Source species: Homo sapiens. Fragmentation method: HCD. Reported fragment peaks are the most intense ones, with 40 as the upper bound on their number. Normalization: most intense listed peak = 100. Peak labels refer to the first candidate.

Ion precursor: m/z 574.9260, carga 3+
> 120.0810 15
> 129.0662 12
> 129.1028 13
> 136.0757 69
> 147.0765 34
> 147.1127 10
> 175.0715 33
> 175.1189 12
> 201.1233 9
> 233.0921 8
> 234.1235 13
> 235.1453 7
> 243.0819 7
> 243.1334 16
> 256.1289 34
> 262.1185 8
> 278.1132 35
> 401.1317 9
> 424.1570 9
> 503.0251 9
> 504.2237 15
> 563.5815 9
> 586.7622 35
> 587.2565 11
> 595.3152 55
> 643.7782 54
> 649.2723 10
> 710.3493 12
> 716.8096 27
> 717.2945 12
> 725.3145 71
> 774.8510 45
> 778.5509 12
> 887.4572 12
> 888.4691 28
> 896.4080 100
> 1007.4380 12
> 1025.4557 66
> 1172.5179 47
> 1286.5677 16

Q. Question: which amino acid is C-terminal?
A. Residue: lysine (K).

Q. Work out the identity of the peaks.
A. [(147.1127, "y1"), (595.3152, "y4"), (710.3493, "y5"), (896.4080, "y7"), (1025.4557, "y8"), (1172.5179, "y9"), (586.7622, "y9++"), (1286.5677, "y10"), (643.7782, "y10++"), (725.3145, "y11++"), (774.8510, "y12++"), (175.0715, "b2"), (129.1028, "y1-H2O"), (1007.4380, "y8-H2O"), (504.2237, "y8-H2O++"), (716.8096, "y11-NH3++"), (256.1289, "b3-H2O"), (147.0765, "a2"), (234.1235, "NF-CO internal"), (262.1185, "NF internal"), (278.1132, "YN internal"), (120.0810, "imm(F)"), (136.0757, "imm(Y)")]

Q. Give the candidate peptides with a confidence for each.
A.
1. SSVYNFEGEDYREK | 99%

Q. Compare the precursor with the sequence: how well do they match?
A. Computed m/z 574.9250, giving +1.7 ppm error.

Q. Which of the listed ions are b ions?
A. b2.